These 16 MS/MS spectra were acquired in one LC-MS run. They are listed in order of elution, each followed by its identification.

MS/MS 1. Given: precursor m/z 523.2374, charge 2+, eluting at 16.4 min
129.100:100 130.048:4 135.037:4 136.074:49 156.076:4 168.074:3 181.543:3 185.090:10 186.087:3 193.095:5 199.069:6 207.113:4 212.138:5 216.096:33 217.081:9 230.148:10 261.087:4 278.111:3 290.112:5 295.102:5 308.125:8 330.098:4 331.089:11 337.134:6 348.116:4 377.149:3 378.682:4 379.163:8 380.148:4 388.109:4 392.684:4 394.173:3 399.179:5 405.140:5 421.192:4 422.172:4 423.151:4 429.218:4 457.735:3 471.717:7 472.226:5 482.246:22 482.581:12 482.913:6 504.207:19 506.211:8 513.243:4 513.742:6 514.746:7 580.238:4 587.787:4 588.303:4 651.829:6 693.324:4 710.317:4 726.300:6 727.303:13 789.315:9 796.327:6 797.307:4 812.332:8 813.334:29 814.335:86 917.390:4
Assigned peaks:
399.179,y3
789.315,y7
917.390,y8
392.684,b7^2
421.192,b8^2
Best hit: KQSESSHGW
How sure: good, 90%

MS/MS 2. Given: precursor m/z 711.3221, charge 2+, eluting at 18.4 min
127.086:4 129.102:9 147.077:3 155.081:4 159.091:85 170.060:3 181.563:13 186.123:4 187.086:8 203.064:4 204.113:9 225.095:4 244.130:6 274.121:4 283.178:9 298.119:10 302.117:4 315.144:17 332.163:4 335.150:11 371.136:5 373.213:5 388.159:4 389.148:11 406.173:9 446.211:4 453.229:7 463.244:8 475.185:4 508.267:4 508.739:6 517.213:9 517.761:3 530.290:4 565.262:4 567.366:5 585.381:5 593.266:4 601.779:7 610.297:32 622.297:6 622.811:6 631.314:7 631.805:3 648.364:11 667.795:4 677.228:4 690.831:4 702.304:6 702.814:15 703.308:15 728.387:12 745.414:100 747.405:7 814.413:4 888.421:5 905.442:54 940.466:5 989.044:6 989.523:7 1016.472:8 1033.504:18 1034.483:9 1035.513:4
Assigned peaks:
335.150,y2
463.244,y3
648.364,y5
745.414,y6
373.213,y6^2
905.442,y7
453.229,y7^2
1033.504,y8
610.297,y9^2
667.795,y10^2
203.064,b2
389.148,b3
517.213,b4
677.228,b5
622.297,b10^2
446.211,y3-17
728.387,y6-17
888.421,y7-17
1016.472,y8-17
508.739,y8-17^2
601.779,y9-17^2
371.136,b3-18
702.814,precursor-17^2
127.086,int PG-28
155.081,int PG
186.123,int GK
283.178,int PGK
315.144,int WQ
159.091,Imm-W
Best hit: SDWQC[Carbamidomethyl]PGKKRC[Carbamidomethyl]
How sure: firm, 99%

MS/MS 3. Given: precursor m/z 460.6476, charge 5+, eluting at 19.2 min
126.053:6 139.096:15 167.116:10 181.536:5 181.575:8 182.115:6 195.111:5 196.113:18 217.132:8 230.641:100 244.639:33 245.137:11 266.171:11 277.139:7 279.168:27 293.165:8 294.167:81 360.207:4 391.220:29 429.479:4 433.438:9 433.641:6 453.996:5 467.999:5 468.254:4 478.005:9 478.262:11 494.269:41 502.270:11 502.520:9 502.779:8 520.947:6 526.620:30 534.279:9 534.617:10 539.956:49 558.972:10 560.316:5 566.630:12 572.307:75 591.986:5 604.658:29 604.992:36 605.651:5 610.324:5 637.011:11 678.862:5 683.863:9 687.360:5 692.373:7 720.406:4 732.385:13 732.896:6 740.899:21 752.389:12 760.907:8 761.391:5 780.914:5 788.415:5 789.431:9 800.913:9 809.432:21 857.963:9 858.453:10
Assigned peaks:
360.207,y6^2
687.360,y11^2
760.907,y12^2
809.432,y13^2
539.956,y13^3
857.963,y14^2
572.307,y14^3
604.658,y15^3
637.011,y16^3
294.167,b2
391.220,b3
196.113,b3^2
244.639,b4^2
293.165,b5^2
678.862,y11-17^2
752.389,y12-17^2
800.913,y13-17^2
277.139,b2-17
266.171,a2
167.116,int PP-28
195.111,int PP
604.992,y15^3 M+1
Best hit: RHPPPPPFQNQQRPPRRGH
How sure: good, 90%

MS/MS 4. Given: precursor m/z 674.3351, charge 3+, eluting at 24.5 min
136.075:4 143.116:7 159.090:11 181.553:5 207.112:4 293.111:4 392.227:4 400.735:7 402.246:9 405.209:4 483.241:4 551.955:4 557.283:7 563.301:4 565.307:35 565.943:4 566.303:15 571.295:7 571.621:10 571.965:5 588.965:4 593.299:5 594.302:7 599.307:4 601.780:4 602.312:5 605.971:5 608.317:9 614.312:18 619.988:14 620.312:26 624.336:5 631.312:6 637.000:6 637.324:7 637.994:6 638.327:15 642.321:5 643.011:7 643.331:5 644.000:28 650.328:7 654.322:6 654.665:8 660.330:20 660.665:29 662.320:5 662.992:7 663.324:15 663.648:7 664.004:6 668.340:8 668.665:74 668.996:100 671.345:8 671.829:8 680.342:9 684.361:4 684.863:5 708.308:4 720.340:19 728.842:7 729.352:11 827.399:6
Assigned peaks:
565.307,y4
680.342,y5
392.227,b6^2
593.299,b9^2
671.345,b10^2
728.842,b11^2
293.111,y2-17
662.320,y5-18
663.324,y5-17
720.340,b11-17^2
143.116,a2
668.340,precursor-18^3
668.665,precursor-17^3
136.075,Imm-Y
159.090,Imm-W
668.996,precursor-17^3 M+1
Best hit: VAWRNRC[Carbamidomethyl]QNRDVRQY
How sure: good, 90%

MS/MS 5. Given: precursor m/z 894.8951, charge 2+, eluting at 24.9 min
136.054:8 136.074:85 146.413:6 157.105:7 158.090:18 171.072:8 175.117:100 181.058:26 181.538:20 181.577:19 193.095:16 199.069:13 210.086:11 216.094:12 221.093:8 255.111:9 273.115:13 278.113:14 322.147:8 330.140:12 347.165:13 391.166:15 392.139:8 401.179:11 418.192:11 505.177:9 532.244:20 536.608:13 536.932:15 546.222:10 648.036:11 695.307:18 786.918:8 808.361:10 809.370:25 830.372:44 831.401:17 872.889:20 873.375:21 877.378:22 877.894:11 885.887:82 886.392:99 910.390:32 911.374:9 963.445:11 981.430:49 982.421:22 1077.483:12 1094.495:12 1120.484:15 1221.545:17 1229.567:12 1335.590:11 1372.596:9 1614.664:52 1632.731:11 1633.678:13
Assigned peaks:
175.117,y1
347.165,y3
532.244,y5
695.307,y6
910.390,y8
981.430,y9
830.372,y15^2
808.361,b7
1614.664,b15
158.090,y1-17
273.115,y2-17
330.140,y3-17
401.179,y4-17
1221.545,y11-17
1335.590,y12-17
199.069,b2-18
885.887,precursor-18^2
216.094,int NT
278.113,int YN
136.074,Imm-Y
886.392,precursor-18^2 M+1
Best hit: ESGYNTRATNYNAGDR
How sure: good, 90%

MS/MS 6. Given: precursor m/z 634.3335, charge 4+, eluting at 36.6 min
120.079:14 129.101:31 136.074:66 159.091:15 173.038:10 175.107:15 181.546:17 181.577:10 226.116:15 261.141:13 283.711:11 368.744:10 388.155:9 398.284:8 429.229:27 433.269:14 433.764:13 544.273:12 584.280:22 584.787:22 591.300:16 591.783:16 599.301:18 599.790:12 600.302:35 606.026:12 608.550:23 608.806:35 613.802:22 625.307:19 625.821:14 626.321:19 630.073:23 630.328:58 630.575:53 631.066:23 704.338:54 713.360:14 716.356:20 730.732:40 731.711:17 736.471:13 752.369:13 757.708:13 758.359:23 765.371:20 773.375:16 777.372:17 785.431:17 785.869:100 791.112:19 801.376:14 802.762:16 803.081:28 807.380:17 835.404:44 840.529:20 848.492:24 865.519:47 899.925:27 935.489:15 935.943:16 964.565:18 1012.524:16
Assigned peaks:
625.307,y9^2
704.338,y11^2
785.869,y12^2
835.404,y13^2
899.925,y14^2
398.284,b3
736.471,b7
368.744,b7^2
865.519,b8
433.269,b8^2
730.732,b19^3
848.492,b8-17
630.073,precursor-17^4
136.074,Imm-Y
630.328,precursor-17^4 M+1
630.575,precursor-17^4 M+2
Best hit: KLRPVAAEVYGTERQPRTHYY
How sure: good, 90%

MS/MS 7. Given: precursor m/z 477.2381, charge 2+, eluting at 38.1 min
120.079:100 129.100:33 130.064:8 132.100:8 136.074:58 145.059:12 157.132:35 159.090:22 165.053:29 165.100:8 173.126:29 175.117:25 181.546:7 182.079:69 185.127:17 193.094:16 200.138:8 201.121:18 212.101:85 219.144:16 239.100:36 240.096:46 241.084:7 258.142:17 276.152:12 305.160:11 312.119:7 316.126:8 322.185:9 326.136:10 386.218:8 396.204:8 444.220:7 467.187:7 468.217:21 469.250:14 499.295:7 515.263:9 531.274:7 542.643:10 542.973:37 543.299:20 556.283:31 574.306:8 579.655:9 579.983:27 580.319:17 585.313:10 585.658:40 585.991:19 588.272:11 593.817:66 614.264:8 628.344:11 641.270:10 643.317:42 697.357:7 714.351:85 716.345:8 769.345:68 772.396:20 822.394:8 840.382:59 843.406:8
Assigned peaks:
182.079,y1
239.100,y2
326.136,y3
769.345,y6
840.382,y7
185.127,b2
499.295,b4
628.344,b5
772.396,b7
697.357,b6-18
157.132,a2
386.218,int AKW
444.220,int KWE
136.074,Imm-Y
159.090,Imm-W
Best hit: LAKWESGY
How sure: firm, 99%

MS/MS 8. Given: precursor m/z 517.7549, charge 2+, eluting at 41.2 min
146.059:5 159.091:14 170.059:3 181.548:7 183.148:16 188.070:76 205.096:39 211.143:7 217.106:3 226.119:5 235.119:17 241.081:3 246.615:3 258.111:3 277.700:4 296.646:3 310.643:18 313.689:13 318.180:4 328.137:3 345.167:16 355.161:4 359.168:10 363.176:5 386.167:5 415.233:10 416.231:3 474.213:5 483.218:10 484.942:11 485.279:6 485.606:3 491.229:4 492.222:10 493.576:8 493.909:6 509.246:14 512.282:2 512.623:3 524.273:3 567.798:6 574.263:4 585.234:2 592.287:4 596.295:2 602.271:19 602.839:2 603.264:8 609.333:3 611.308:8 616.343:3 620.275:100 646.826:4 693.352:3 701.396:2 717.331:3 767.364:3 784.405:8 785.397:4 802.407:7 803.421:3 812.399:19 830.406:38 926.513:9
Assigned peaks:
205.096,y1
318.180,y2
415.233,y3
235.119,b2
363.176,b3
492.222,b4
246.615,b4^2
620.275,b5
310.643,b5^2
717.331,b6
359.168,b6^2
830.406,b7
217.106,b2-18
345.167,b3-18
474.213,b4-18
602.271,b5-18
812.399,b7-18
509.246,precursor-17^2
183.148,int PL-28
211.143,int PL
226.119,int PQ
355.161,int PQE
386.167,int QEQ
483.218,int PQEQ
693.352,int PQEQPL
159.091,Imm-W
Best hit: HPQEQPLW
How sure: good, 90%

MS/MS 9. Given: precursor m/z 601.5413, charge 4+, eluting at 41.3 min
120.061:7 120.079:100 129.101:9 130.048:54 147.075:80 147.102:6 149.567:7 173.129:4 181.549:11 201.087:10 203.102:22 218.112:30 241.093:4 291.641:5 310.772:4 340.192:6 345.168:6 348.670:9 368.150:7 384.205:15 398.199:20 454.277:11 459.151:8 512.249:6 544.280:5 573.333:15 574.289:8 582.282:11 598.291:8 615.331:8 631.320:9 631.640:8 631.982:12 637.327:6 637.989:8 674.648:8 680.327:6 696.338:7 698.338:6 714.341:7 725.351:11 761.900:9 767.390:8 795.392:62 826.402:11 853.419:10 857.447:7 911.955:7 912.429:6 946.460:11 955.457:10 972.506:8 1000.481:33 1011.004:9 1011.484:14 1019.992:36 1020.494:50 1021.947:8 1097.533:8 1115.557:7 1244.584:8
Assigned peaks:
147.075,y1
218.112,y2
582.282,b6
291.641,b6^2
696.338,b8
348.670,b8^2
795.392,b9
398.199,b9^2
761.900,b16^2
911.955,b19^2
955.457,b20^2
637.327,b20^3
1019.992,b21^2
680.327,b21^3
130.048,y1-17
201.087,y2-17
120.079,b3-18^2
946.460,b20-18^2
1011.004,b21-18^2
1011.484,b21-17^2
1020.494,b21^2 M+1
Best hit: AGKGMHGGVPGGKQFIENGSEFAQ
How sure: good, 90%

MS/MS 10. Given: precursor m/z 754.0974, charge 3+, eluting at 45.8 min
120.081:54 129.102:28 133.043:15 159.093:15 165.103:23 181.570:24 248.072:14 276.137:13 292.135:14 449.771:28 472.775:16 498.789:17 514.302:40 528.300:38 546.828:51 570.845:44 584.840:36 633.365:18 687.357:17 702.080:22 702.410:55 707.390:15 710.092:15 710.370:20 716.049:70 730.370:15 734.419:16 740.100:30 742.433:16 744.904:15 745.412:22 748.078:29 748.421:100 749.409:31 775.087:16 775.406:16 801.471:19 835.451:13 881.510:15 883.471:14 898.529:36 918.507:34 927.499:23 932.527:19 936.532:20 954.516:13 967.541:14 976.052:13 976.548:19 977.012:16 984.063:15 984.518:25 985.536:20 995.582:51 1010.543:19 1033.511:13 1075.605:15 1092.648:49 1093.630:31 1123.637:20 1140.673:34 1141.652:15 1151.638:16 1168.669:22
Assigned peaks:
801.471,y6
898.529,y7
449.771,y7^2
995.582,y8
1092.648,y9
546.828,y9^2
927.499,b8
528.300,b9^2
1168.669,b10
584.840,b10^2
633.365,b11^2
881.510,y7-17
1075.605,y9-17
1151.638,b10-17
1140.673,a10
748.421,precursor-17^3
Best hit: SRRPYLPGQLPPPPLYRPR
How sure: good, 90%

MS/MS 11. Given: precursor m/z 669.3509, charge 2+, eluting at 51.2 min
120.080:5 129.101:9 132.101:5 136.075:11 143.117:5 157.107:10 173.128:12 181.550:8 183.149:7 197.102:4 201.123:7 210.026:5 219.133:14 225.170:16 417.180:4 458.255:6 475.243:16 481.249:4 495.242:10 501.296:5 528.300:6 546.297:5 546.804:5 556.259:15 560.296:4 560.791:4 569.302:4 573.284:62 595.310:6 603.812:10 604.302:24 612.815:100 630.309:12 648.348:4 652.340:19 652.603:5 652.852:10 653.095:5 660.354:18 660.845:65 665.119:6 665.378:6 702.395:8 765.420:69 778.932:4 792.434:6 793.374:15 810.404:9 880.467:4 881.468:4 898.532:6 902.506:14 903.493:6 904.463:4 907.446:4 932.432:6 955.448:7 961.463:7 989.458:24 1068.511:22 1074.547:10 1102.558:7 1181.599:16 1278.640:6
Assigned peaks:
132.101,y1
219.133,y2
765.420,y7
880.467,y8
1068.511,y10
1181.599,y11
458.255,b4
573.284,b5
630.309,b6
793.374,b7
475.243,b8^2
560.296,b10^2
603.812,b11^2
201.123,y2-18
556.259,b5-17
932.432,b8-17
989.458,b9-17
495.242,b9-17^2
1102.558,b10-17
660.354,precursor-18^2
660.845,precursor-17^2
417.180,int LGMD
136.075,Imm-Y
881.468,y8 M+1
Best hit: RLGMDGYRGISL
How sure: firm, 99%

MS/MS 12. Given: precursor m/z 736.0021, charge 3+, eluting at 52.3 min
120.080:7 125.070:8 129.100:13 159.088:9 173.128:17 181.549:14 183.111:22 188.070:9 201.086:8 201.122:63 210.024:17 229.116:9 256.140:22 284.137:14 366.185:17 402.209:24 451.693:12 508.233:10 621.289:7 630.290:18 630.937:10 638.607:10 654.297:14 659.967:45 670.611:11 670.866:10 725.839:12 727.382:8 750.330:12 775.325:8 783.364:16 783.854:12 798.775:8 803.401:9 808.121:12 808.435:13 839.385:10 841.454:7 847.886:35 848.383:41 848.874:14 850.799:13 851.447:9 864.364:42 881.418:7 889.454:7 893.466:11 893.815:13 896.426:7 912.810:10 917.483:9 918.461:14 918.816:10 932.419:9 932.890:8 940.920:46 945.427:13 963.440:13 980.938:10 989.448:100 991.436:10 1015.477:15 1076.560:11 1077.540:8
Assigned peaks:
750.330,y6
864.364,y7
963.440,y8
725.839,y12^2
783.364,y13^2
847.886,y14^2
940.920,y15^2
989.448,y16^2
659.967,y16^3
229.116,b2
201.086,y2-18
945.427,y8-18
839.385,y14-17^2
932.419,y15-17^2
980.938,y16-17^2
201.122,a2
848.383,y14^2 M+1
Best hit: EVPWEDRMSLVNSRC[Carbamidomethyl]QEA
How sure: good, 90%

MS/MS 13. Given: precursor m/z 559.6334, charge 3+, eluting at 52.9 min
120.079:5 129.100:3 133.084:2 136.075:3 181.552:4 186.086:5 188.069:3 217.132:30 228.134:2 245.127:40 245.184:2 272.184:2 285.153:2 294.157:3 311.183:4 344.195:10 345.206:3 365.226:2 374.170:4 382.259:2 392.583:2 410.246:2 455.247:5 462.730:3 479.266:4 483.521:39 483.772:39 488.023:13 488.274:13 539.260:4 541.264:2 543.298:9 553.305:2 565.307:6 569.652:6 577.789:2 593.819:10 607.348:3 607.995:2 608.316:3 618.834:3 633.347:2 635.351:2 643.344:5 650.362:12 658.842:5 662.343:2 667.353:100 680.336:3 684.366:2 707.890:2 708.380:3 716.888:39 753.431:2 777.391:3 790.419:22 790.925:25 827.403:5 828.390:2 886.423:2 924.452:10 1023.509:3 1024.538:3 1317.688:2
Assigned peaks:
827.403,y7
924.452,y8
462.730,y8^2
1023.509,y9
618.834,y11^2
667.353,y12^2
716.888,y13^2
790.419,y14^2
245.127,b2
344.195,b3
753.431,b7
539.260,y4-17
658.842,y12-17^2
707.890,y13-18^2
708.380,y13-17^2
217.132,a2
311.183,int PGR
410.246,int VPGR
120.079,Imm-F
790.925,y14^2 M+1
Best hit: PFVPGRVPPSSFSRF
How sure: firm, 99%

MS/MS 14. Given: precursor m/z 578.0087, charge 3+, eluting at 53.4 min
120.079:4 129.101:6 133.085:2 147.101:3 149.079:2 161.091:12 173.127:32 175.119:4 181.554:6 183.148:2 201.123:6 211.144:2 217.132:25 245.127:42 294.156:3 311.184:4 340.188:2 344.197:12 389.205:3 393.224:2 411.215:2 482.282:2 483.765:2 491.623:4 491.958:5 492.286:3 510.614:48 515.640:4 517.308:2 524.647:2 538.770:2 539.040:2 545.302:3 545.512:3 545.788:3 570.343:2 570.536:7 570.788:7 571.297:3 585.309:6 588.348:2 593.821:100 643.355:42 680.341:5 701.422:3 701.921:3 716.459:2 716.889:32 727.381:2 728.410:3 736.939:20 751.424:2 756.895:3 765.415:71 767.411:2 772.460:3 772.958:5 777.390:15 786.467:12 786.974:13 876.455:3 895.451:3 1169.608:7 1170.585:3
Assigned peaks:
161.091,y2
517.308,b4
588.348,b5
716.459,b6
701.422,b12^2
736.939,b13^2
786.467,b14^2
570.343,b5-18
728.410,b13-17^2
120.079,Imm-F
701.921,b12^2 M+1
786.974,b14^2 M+1
Best hit: KFQLAKFKAPLEAVAA
How sure: good, 90%

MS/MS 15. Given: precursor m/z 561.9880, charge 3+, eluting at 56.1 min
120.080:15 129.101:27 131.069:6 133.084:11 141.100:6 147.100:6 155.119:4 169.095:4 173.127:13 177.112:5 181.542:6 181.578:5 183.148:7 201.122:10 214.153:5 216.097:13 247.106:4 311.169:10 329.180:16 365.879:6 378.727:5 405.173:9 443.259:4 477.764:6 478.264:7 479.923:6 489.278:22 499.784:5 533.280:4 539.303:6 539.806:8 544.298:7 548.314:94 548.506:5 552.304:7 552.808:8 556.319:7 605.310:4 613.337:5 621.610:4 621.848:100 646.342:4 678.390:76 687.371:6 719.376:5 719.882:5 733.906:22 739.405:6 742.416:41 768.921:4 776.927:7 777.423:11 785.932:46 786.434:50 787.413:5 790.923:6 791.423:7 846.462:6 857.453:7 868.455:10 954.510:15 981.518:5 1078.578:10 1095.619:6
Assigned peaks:
378.727,y6^2
499.784,y8^2
1095.619,y9
548.314,y9^2
621.848,y10^2
678.390,y11^2
742.416,y12^2
785.932,y13^2
201.122,b2
329.180,b3
539.303,y4-17
868.455,y7-17
539.806,y9-17^2
613.337,y10-17^2
733.906,y12-17^2
776.927,y13-18^2
777.423,y13-17^2
311.169,b3-18
173.127,a2
216.097,int SQ
120.080,Imm-F
786.434,y13^2 M+1
Best hit: LSQLFPLESIRQPR
How sure: firm, 99%

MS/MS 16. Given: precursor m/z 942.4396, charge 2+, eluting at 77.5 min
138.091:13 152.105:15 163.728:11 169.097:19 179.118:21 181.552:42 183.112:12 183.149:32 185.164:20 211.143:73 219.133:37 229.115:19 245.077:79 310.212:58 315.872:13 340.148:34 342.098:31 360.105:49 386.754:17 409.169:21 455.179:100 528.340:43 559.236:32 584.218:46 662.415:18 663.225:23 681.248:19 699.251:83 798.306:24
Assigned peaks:
219.133,y2
528.340,y5
340.148,b3
455.179,b4
584.218,b5
699.251,b6
798.306,b7
681.248,b6-18
310.212,int VPL
360.105,int DED
Best hit: [Gln->pyro-Glu]-QDLDEDVSQEDVPLVIS
How sure: good, 90%

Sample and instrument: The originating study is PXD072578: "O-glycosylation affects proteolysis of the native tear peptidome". Biological source: Homo sapiens. Endogenous (native) tear fluid peptides were profiled to characterise circulating O-glycopeptides and how O-glycan proximity affects proteolytic cleavage. Tear fluid from two individual donors and one pooled sample was analysed label-free without enzymatic digestion. Sample conditions: material: tear fluid; extract: endogenous peptides (10 kDa filtrate). There was no protease digestion in this experiment. Acquired on Orbitrap Eclipse with HCD.